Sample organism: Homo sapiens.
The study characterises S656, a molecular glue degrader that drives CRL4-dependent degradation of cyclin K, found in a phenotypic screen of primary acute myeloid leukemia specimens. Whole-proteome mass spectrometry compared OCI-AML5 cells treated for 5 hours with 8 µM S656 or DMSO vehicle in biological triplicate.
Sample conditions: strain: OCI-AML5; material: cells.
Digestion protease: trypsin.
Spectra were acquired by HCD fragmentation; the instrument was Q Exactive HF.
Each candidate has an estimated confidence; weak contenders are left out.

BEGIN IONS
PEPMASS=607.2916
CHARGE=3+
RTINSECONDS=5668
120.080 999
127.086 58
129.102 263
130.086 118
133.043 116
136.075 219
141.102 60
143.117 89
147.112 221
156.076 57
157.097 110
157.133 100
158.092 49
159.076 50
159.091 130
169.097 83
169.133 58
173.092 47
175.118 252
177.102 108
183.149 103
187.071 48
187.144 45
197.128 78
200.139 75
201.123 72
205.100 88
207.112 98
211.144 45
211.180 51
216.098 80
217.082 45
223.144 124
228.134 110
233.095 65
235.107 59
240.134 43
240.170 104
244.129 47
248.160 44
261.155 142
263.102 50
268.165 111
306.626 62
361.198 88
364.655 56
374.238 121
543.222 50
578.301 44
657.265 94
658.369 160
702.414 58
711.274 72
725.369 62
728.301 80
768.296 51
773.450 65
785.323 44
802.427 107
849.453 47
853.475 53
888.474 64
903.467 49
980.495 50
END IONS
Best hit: (+26)-QLC(cam)DNAGFDATNILNK (high)
Mass error: -2.2 ppm
Share of listed intensity explained: 45%
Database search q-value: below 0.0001
Species: Homo sapiens
Observed mass: 1818.853 Da
Order taken from the database: Q1-L2, C3-D4, T11-I13
Peak annotations: 147.112: y_1 | 261.155: y_2 | 374.238: y_3 | 702.414: y_6 | 773.450: y_7 | 888.474: y_8 | 268.165: b_2 | 543.222: b_4 | 657.265: b_5 | 728.301: b_6 | 785.323: b_7 | 129.102: y_1-H2O | 130.086: y_1-NH3 | 244.129: y_2-NH3 | 711.274: b_6-NH3 | 768.296: b_7-NH3 | 127.086: a_1 | 240.170: a_2 | 120.080: immonium F | 133.043: immonium C(cam)